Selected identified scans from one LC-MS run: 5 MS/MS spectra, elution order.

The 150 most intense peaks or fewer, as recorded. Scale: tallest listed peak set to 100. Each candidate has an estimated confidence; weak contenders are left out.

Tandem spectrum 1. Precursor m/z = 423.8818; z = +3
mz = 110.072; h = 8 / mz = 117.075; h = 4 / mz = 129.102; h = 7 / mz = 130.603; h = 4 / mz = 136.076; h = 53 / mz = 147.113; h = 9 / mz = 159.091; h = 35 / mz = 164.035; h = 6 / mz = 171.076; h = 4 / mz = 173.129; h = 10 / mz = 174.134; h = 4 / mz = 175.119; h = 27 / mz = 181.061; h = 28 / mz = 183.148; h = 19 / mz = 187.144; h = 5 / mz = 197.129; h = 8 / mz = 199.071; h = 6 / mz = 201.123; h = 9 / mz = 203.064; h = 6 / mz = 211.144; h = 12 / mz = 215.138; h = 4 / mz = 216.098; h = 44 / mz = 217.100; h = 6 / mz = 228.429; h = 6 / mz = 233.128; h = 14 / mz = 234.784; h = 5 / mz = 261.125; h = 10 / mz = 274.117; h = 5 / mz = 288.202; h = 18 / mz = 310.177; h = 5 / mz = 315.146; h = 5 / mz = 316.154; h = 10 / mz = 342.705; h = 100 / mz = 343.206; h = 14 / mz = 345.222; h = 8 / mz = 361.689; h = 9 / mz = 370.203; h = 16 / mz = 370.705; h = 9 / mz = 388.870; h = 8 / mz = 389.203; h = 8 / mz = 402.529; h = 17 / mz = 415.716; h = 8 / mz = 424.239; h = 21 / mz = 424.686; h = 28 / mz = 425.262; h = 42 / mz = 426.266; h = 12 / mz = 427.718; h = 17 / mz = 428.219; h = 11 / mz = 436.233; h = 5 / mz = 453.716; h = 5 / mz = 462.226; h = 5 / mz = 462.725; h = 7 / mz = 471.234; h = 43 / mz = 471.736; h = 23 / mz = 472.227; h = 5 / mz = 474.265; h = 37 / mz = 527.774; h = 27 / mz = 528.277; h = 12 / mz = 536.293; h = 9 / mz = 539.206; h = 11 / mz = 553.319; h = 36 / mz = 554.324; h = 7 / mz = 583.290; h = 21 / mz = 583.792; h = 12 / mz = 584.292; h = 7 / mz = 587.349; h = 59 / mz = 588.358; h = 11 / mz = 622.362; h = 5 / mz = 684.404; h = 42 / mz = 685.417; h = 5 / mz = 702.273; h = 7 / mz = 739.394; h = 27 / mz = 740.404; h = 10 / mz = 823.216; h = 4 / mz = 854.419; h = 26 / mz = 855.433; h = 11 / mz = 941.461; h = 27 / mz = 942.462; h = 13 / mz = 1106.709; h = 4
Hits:
1. SQLSDWQHLR, probability 99%
Order not shown by the fragments: S1-Q2, Q7-H8
Annotation: b2 = 216.098, y7^2+ = 471.234, y4 = 553.319, Imm-W = 159.091, y1 = 175.119, y5 = 739.394, y7 = 941.461, y8^2+ = 527.774, y6 = 854.419, y7^2+ isotope = 471.736, y9-NH3^2+ = 583.290, y2 = 288.202, y6^2+ = 427.718, y5^2+ = 370.203, y7 isotope = 942.462, y9-NH3^2+ isotope = 583.792, y8^2+ isotope = 528.277, y6^2+ isotope = 428.219, y5 isotope = 740.404, LS-CO internal = 173.129, LS internal = 201.123, y4-NH3 = 536.293, y5-NH3^2+ = 361.689, y5^2+ isotope = 370.705, Imm-H = 110.072, y4 isotope = 554.324, y9-NH3^2+ 2nd isotope = 584.292, b2 isotope = 217.100, b2-NH3 = 199.071, SD internal = 203.064, y7-H2O^2+ = 462.226, WQ internal = 315.146

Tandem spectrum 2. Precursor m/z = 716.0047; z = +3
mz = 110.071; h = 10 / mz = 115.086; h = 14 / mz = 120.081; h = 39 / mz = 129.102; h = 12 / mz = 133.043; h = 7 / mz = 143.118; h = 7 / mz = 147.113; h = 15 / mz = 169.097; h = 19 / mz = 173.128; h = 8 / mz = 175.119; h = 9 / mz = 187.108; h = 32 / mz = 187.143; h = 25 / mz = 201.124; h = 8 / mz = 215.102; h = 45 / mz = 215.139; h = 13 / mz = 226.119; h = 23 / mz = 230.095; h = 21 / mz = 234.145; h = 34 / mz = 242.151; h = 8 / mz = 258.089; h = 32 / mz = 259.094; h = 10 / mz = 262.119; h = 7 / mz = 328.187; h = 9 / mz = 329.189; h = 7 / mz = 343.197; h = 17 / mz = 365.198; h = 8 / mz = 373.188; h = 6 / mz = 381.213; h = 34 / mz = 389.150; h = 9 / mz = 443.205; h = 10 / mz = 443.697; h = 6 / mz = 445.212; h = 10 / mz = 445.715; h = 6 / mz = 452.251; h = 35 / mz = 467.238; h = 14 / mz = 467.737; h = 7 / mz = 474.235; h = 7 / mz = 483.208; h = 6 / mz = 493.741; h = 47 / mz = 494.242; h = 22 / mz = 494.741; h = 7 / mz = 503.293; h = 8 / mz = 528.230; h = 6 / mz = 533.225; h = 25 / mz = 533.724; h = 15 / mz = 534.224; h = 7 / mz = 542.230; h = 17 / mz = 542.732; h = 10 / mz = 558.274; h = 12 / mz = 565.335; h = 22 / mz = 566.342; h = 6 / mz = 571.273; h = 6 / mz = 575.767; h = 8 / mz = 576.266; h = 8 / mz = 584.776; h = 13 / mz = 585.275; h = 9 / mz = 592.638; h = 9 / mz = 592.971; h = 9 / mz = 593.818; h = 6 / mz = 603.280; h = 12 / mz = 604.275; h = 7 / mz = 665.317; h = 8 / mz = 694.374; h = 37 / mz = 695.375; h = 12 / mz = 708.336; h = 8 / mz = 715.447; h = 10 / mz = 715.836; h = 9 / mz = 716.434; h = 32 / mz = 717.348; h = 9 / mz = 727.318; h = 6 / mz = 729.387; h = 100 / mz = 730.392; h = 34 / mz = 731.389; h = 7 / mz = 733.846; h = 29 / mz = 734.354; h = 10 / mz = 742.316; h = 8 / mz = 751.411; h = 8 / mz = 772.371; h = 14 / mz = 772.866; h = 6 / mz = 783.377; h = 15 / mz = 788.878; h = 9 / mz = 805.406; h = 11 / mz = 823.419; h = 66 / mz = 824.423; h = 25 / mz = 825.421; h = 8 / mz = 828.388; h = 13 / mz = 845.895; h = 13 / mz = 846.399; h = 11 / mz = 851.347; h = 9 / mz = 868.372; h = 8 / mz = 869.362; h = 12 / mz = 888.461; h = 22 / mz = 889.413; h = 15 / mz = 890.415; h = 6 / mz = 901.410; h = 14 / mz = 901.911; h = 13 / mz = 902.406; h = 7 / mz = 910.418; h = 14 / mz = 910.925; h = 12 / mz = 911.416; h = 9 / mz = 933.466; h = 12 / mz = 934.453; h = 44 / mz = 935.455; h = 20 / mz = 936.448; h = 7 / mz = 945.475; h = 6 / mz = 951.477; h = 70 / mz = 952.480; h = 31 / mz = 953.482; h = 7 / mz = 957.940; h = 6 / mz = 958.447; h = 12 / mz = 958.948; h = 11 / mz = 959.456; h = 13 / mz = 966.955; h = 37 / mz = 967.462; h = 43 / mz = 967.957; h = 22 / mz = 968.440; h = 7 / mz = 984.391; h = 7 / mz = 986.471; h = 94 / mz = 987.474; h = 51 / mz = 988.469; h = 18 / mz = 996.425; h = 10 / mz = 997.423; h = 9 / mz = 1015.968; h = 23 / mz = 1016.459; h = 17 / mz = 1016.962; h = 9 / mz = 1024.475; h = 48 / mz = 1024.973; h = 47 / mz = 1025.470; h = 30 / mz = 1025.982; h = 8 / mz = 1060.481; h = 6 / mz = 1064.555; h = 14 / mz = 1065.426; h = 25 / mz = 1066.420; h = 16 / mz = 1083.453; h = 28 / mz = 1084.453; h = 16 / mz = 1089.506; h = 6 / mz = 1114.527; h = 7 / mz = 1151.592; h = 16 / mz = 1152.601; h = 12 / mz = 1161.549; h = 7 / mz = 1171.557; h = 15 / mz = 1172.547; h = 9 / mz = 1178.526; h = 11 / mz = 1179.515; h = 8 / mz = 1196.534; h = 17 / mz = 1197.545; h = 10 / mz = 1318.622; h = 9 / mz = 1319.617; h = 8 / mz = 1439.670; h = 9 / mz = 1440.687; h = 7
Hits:
1. TIQMEPQFGGAPC[Carbamidomethyl]PETVQR, probability 99%
Order not shown by the fragments: T1-I2, P6-Q7, P14-E15, T16-Q18
Annotation: y6 = 729.387, y8 = 986.471, y8 isotope = 987.474, y8^2+ = 493.741, Imm-F = 120.081, y6 isotope = 730.392, a2 = 187.143, GAP internal = 226.119, y8^2+ isotope = 494.242, y8 2nd isotope = 988.469, b3 = 343.197, y11 = 1171.557, y7 = 889.413, y14^2+ = 772.371, b8-NH3 isotope = 959.456, b2 = 215.139, b7 = 828.388, b5 = 603.280, b8-NH3 = 958.447, y7^2+ = 445.212, y12 = 1318.622, QME internal = 389.150, y1 = 175.119, y4 = 503.293, y6^2+ = 365.198, y12 isotope = 1319.617, b4 = 474.235, y8^2+ 2nd isotope = 494.741, FGG internal = 262.119, Imm-C(cam) = 133.043, y6 2nd isotope = 731.389, y10 = 1114.527, y7 isotope = 890.415, y17-NH3^2+ = 957.940, y7^2+ isotope = 445.715, y14^2+ isotope = 772.866, b10 = 1089.506, IQM internal = 373.188

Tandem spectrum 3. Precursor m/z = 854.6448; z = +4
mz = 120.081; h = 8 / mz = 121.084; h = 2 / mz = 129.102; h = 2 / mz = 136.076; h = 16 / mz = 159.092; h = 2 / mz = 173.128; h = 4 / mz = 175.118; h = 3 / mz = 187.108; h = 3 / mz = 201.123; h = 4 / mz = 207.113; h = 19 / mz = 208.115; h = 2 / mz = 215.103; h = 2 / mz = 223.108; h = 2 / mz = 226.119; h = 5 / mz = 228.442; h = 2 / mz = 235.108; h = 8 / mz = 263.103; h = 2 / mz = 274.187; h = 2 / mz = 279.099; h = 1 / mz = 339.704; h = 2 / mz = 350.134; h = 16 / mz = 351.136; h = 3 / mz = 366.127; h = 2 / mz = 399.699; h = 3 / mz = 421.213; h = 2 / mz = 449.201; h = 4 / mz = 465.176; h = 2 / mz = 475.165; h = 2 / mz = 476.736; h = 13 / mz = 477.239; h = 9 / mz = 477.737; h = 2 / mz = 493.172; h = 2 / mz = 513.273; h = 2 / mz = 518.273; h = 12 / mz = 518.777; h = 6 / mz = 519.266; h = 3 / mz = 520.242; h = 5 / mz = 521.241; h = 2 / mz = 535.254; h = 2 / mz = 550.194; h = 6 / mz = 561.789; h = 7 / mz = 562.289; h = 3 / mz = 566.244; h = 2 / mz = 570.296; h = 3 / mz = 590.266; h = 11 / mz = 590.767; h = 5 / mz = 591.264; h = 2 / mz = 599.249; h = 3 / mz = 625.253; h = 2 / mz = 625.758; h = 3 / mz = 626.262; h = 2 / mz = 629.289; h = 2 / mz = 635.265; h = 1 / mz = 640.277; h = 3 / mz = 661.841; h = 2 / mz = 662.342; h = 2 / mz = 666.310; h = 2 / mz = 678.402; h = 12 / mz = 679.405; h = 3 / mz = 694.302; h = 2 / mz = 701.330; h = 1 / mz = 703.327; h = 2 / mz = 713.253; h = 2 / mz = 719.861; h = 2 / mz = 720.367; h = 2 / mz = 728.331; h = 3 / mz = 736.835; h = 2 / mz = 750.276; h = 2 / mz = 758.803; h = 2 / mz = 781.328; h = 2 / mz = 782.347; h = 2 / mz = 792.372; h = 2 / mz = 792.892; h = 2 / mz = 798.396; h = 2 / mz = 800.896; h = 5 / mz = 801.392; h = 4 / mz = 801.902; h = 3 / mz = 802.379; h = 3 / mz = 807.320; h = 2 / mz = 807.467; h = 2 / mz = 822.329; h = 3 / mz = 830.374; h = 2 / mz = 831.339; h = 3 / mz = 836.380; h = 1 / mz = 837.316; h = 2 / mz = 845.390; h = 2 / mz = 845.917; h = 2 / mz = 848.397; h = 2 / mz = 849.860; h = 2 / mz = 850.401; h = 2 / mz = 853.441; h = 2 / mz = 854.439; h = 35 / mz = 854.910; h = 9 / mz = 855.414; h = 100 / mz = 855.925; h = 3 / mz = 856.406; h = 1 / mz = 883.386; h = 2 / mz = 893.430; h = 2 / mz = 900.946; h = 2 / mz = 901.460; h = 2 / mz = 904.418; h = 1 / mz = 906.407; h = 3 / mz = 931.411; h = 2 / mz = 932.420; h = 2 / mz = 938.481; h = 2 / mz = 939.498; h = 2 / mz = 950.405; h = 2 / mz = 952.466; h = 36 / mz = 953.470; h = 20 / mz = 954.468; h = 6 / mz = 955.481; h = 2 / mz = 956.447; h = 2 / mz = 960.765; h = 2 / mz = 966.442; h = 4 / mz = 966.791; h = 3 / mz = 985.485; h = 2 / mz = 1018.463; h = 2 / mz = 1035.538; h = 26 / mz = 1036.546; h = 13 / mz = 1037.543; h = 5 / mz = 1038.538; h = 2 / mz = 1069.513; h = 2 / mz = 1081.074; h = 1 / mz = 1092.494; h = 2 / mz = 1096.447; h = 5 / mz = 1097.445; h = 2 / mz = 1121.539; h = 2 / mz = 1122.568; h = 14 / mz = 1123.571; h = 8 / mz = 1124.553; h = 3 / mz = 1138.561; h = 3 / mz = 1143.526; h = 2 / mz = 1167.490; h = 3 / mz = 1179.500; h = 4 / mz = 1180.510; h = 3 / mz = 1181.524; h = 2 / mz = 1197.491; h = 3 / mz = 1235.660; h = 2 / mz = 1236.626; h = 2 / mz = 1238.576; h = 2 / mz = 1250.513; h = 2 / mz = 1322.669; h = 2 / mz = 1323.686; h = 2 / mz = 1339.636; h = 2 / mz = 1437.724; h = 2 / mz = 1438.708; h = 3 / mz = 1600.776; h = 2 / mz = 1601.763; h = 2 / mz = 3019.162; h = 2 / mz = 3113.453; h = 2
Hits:
1. SFDVAPC[Carbamidomethyl]DGHDSDLVTVYDSLSPMEPHAVVR, probability 99%
Order not shown by the fragments: S1-F2, P6-L14, T16-V17, M24-E25, P26-V29
Annotation: y9 = 1035.538, a2 = 207.113, Imm-Y = 136.076, b3 = 350.134, y10 = 1122.568, y9 isotope = 1036.546, y6 = 678.402, y9^2+ = 518.273, Imm-F = 120.081, y10 isotope = 1123.571, b2 = 235.108, y10^2+ = 561.789, y9^2+ isotope = 518.777, b5 = 520.242, y14^2+ = 800.896, y9 2nd isotope = 1037.543, y14^2+ isotope = 801.392, VT-CO internal = 173.128, b4 = 449.201, VT internal = 201.123, y6 isotope = 679.405, y10^2+ isotope = 562.289, y1 = 175.118, DV-CO internal = 187.108, b3 isotope = 351.136, y6^2+ = 339.704, y12^2+ = 661.841, b16-H2O^2+ = 849.860, DV internal = 215.103, a2 isotope = 208.115, y11 = 1235.660, y14 = 1600.776, y16^2+ = 900.946, y9 3rd isotope = 1038.538, y12 = 1322.669, y2 = 274.187, YDS internal = 366.127, b5 isotope = 521.241, y8 = 938.481, FD internal = 263.103, y14-NH3^2+ = 792.372, b14^2+ = 758.803, y13 = 1437.724, y12^2+ isotope = 662.342, Imm-F isotope = 121.084, YD internal = 279.099

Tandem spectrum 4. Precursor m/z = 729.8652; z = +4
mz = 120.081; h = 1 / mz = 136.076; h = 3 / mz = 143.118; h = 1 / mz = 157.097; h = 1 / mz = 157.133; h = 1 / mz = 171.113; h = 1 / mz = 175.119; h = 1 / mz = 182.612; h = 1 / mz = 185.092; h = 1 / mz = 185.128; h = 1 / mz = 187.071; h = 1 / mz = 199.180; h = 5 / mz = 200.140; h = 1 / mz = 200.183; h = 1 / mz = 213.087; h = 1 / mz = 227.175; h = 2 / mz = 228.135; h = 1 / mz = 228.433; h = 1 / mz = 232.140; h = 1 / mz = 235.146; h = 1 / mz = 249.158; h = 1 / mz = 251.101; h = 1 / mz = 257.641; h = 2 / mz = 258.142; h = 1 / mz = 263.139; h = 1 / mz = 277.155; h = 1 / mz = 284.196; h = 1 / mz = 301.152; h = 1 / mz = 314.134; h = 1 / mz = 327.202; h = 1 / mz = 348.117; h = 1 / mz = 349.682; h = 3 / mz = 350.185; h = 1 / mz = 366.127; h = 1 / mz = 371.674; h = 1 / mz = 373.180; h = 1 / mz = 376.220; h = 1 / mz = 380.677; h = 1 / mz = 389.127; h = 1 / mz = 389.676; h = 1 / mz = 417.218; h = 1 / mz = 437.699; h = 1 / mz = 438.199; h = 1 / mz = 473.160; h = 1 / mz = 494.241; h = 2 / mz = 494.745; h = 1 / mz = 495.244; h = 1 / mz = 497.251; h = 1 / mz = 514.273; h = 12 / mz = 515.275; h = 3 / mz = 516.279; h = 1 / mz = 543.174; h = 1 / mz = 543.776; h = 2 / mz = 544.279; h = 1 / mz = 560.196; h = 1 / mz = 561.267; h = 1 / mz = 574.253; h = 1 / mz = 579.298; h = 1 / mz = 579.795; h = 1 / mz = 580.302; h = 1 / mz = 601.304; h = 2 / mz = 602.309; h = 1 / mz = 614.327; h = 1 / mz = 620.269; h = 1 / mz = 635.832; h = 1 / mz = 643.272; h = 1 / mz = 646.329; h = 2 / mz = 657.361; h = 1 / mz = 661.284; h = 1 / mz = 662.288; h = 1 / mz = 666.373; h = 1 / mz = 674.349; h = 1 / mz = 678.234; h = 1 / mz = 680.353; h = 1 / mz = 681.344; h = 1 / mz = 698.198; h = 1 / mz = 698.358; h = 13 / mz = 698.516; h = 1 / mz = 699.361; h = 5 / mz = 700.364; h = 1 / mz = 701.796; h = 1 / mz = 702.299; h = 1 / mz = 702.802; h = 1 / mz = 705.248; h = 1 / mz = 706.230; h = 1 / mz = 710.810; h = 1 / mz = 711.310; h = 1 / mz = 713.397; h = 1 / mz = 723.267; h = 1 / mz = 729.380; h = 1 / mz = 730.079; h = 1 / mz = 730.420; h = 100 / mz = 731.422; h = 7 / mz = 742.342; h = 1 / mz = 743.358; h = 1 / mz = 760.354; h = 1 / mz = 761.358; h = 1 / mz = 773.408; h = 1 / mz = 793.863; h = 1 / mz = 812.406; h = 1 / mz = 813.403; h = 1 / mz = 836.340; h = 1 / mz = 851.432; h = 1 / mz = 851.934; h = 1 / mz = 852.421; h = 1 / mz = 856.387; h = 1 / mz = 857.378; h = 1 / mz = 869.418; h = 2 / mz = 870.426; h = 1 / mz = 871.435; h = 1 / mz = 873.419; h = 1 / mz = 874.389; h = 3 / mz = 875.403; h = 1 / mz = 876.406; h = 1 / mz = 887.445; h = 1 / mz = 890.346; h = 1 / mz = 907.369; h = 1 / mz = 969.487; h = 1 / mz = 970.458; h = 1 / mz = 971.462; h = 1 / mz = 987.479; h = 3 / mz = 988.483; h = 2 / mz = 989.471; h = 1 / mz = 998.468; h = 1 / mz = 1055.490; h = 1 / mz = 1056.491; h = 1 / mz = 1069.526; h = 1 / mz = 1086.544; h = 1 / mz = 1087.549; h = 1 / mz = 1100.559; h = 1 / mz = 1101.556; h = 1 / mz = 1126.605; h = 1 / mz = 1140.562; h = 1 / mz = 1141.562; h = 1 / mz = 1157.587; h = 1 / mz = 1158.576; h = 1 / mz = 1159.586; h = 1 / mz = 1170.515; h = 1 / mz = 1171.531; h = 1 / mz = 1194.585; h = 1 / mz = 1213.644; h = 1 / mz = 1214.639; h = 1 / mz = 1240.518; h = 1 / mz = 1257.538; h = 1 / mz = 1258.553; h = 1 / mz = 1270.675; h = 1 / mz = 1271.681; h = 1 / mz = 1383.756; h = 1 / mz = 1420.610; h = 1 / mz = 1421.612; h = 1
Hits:
1. LIPDTPYSVNIVALYSDGEGNPSPGQGR, probability 99%
Order not shown by the fragments: P3-P6, Y7-S8, V9-N10, V12-A13, G25-Q26
Annotation: y7 = 698.358, y5 = 514.273, a2 = 199.180, y7 isotope = 699.361, Imm-Y = 136.076, y5 isotope = 515.275, y7^2+ = 349.682, b2 = 227.175, y9 = 869.418, y5^2+ = 257.641, y6 = 601.304, y13 = 1257.538, PDT internal = 314.134, y11 = 1055.490, y9 isotope = 870.426, y7^2+ isotope = 350.185, PS internal = 185.092, b10 = 1100.559, y7 2nd isotope = 700.364, y8 = 812.406, PDTPY internal = 574.253, y2 = 232.140, PDTPYS internal = 661.284, y14^2+ isotope = 711.310, y7-H2O = 680.353, y12 = 1170.515, a2 isotope = 200.183, y4 = 417.218, y14^2+ = 710.810, y14 = 1420.610, y1 = 175.119, b10 isotope = 1101.556, PS-CO internal = 157.097, SDGE internal = 389.127, y14-NH3^2+ = 702.299, b11 = 1213.644, y8 isotope = 813.403, b13 = 1383.756, PD internal = 213.087, PYSVN internal = 561.267, IVA internal = 284.196, LY-CO internal = 249.158, GE internal = 187.071, AL internal = 185.128, y13-NH3 = 1240.518, y11 isotope = 1056.491, y5 2nd isotope = 516.279, y6 isotope = 602.309, YSD internal = 366.127, AL-CO internal = 157.133, PYSVNI internal = 674.349, b8 = 887.445, y6^2+ = 301.152, YSD-H2O internal = 348.117, y14 isotope = 1421.612, NI-CO internal = 200.140, y9 2nd isotope = 871.435, y16-H2O^2+ = 793.863, b11 isotope = 1214.639, VA-CO internal = 143.118, y5-NH3 = 497.251, YS internal = 251.101, y5^2+ isotope = 258.142, y13-H2O^2+ = 620.269, NI internal = 228.135, y10 = 998.468, LY internal = 277.155, VA internal = 171.113, VNI internal = 327.202, y22^2+ = 1140.562, y14-H2O^2+ = 701.796, PDTPYS internal isotope = 662.288, y14-NH3^2+ isotope = 702.802

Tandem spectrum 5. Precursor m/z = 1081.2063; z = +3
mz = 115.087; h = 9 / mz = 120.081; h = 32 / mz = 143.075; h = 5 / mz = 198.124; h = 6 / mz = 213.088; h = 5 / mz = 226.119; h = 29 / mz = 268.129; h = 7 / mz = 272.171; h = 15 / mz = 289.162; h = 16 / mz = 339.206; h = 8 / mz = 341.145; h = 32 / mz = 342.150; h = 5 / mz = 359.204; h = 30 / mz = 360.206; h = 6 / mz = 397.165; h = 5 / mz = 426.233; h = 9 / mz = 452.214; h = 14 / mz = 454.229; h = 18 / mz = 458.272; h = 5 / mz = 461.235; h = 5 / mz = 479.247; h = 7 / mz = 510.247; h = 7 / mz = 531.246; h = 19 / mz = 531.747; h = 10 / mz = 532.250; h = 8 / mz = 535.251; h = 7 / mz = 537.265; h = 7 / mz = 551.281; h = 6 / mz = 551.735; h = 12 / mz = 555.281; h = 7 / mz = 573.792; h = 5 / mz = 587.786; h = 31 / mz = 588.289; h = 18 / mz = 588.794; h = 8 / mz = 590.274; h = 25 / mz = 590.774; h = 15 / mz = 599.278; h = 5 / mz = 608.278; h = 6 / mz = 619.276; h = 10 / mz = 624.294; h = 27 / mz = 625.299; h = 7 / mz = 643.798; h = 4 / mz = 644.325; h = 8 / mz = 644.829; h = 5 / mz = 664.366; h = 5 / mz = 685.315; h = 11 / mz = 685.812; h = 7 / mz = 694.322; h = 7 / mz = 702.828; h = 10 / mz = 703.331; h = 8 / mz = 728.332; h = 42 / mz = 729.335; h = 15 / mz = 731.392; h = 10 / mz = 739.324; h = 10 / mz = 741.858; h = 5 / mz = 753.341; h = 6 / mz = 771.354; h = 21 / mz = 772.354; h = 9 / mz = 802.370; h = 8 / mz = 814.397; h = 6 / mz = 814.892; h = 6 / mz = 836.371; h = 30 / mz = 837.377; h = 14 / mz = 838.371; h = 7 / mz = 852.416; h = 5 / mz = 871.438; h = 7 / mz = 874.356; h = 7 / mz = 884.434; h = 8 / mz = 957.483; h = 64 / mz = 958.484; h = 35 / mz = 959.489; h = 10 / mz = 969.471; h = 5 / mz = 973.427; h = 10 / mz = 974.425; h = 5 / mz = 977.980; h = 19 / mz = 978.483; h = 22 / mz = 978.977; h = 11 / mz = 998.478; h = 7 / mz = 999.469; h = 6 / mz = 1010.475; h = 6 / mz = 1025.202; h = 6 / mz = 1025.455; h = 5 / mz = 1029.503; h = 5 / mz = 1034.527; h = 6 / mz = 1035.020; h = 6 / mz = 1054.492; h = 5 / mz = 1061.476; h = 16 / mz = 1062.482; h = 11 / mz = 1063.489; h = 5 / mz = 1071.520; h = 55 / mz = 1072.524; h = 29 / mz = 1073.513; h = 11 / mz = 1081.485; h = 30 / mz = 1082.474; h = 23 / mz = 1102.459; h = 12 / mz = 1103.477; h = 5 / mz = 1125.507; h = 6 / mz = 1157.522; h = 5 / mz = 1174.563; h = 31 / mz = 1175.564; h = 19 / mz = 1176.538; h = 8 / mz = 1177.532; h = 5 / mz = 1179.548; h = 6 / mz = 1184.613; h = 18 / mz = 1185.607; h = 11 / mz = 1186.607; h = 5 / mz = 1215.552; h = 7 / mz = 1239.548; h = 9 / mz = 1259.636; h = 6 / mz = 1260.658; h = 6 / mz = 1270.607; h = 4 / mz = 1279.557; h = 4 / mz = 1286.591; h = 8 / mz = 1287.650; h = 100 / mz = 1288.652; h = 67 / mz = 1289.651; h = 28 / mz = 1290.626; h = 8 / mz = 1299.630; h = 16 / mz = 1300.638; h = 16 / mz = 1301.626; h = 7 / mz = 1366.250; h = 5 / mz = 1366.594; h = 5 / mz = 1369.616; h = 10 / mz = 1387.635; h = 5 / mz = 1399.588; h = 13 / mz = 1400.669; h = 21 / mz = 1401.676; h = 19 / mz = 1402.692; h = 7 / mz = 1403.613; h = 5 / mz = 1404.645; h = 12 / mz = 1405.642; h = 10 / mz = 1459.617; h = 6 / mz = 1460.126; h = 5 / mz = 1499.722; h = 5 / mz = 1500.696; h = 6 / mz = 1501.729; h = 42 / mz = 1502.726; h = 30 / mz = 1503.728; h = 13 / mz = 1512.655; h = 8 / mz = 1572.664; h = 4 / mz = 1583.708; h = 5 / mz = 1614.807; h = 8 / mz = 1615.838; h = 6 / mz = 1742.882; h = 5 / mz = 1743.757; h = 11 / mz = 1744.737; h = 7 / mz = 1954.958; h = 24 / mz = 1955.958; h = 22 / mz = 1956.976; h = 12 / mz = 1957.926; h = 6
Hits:
1. MQHLNPDPQLIPDQITTDINPEC[Carbamidomethyl]LVSPR, probability 99%
Order not shown by the fragments: M1-H3, P6-D7, P8-Q9, P12-D13, P21-E22, C23-L24, P27-R28
Annotation: b11 = 1287.650, b11 isotope = 1288.652, y8 = 957.483, y9 = 1071.520, y13 = 1501.729, y8 isotope = 958.484, DPQ internal = 341.145, b10^2+ = 587.786, b10 = 1174.563, y3 = 359.204, b7 = 836.371, y13 isotope = 1502.726, PQ internal = 226.119, y9 isotope = 1072.524, b11 2nd isotope = 1289.651, b5 = 624.294, y17 = 1954.958, y17^2+ isotope = 978.483, y17 isotope = 1955.958, y12 = 1400.669, y17^2+ = 977.980, b10 isotope = 1175.564, b9^2+ = 531.246, y12 isotope = 1401.676, DPQL internal = 454.229, b10^2+ isotope = 588.289, y10 = 1184.613, y11 = 1299.630, b9 = 1061.476, y11 isotope = 1300.638, y2 = 272.171, b7 isotope = 837.377, y13 2nd isotope = 1503.728, y17 2nd isotope = 1956.976, y10 isotope = 1185.607, b9 isotope = 1062.482, y17^2+ 2nd isotope = 978.977, y6 = 731.392, y8 2nd isotope = 959.489, b9^2+ isotope = 531.747, b9^2+ 2nd isotope = 532.250, b11^2+ = 644.325, y14 = 1614.807, b10^2+ 2nd isotope = 588.794, y8^2+ = 479.247, b5 isotope = 625.299, PDQIT internal = 555.281, b4 = 510.247, b14^2+ isotope = 814.892, y18^2+ = 1034.527, y18^2+ isotope = 1035.020, y3 isotope = 360.206, b14^2+ = 814.397, PDPQL internal = 551.281, PQ-CO internal = 198.124, b10-NH3 = 1157.522, y4 = 458.272, y10 2nd isotope = 1186.607, PDPQLI internal = 664.366, b18^2+ = 1029.503, b9 2nd isotope = 1063.489, b13-NH3^2+ = 741.858, b11^2+ isotope = 644.829, PD internal = 213.088, y17-NH3^2+ = 969.471, b3 = 397.165, y9-NH3 = 1054.492, DPQ internal isotope = 342.150, b13 = 1499.722, y15 = 1742.882, b11-NH3 = 1270.607

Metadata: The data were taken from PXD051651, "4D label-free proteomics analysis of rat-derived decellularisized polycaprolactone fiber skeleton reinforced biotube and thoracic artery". The sample was sourced from Rattus norvegicus. Decellularized scaffolds trypsin-digested; peptides separated on EASY-nLC 1000 nano-UHPLC, NSI ionization, analysed label-free (4D) on Orbitrap Exploris 480. Sample details: material: decellularized polycaprolactone fiber reinforced biotube. The digest was prepared with trypsin. The fragmentation method was HCD.